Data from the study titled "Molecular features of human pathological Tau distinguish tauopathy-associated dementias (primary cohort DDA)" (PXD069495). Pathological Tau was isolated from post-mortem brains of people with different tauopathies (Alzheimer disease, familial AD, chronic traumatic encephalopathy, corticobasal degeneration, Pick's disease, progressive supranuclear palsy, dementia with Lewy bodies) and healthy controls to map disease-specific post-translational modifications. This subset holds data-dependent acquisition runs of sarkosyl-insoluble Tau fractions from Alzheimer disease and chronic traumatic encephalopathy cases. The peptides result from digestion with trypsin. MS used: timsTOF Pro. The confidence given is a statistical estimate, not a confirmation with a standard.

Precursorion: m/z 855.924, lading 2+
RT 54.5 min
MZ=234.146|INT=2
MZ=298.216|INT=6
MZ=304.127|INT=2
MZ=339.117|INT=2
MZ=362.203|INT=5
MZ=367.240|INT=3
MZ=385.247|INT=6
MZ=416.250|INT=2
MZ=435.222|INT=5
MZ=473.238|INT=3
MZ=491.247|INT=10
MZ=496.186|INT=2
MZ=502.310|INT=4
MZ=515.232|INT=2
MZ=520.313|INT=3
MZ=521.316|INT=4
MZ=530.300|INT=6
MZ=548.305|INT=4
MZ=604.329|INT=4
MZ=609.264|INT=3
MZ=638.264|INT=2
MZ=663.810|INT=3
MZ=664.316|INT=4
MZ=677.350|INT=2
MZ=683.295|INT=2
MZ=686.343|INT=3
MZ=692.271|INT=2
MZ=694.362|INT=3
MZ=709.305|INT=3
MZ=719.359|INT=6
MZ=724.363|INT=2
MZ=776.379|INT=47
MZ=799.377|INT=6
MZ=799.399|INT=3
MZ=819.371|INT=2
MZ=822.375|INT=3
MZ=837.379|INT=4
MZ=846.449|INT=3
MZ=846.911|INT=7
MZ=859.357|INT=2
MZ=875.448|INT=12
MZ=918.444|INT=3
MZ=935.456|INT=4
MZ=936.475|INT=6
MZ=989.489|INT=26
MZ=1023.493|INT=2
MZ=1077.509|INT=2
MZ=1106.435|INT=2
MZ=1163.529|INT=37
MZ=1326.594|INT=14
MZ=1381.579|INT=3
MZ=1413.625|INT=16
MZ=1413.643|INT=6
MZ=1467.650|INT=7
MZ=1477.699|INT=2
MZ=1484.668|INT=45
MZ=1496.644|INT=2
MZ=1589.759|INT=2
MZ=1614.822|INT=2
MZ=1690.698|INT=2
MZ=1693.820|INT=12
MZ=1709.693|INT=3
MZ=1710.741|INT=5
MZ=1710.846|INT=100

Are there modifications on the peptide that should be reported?
Yes, report propionamide on C6.

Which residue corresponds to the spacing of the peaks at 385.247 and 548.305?
They sit 163.058 apart, and that matches tyrosine (Y) (residue mass 163.063).

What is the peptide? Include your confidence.
LIASYC[Propionamide]NVGDIEGASK - high

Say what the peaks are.
234.146 -> y2 | 298.216 -> b3 | 362.203 -> y4 | 367.240 -> b4-H2O | 385.247 -> b4 | 435.222 -> int IASY | 473.238 -> y5-H2O | 491.247 -> y5 | 496.186 -> int ASYC[Propionamide] | 520.313 -> a5 | 530.300 -> b5-H2O | 548.305 -> b5 | 604.329 -> y6 | 663.810 -> y12++ | 664.316 -> y12++ iso1 | 719.359 -> y7 | 776.379 -> y8 | 799.377 -> y15++ | 819.371 -> b7-NH3 | 846.911 -> p-H2O++ | 875.448 -> y9 | 918.444 -> b8-NH3 | 935.456 -> b8 | 989.489 -> y10 | 1163.529 -> y11 | 1326.594 -> y12 | 1413.625 -> y13 | 1467.650 -> y14-NH3 | 1477.699 -> b14 | 1484.668 -> y14 | 1710.846 -> p

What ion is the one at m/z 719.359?
Assignment for m/z 719.359: y7, i.e. the last 7 residues (DIEGASK), charge 1+.

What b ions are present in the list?
b3, b4, b5, b8 and b14.